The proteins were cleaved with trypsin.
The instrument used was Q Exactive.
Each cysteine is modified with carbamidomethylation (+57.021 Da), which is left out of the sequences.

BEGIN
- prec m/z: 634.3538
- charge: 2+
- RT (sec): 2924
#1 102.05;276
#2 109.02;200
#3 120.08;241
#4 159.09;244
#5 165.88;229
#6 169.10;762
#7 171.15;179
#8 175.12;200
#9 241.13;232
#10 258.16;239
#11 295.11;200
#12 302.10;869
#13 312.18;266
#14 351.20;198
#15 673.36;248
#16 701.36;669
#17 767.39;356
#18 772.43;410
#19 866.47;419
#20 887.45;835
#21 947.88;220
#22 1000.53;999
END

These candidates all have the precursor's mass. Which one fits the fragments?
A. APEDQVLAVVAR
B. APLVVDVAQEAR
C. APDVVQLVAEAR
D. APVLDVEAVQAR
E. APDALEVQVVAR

Option: D; peptide: APVLDVEAVQAR.

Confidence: 99%
Identified fragments: 102.05: imm. E; 169.10: b2+; 175.12: y1+; 673.36: y6+; 772.43: y7+; 887.45: y8+; 1000.53: y9+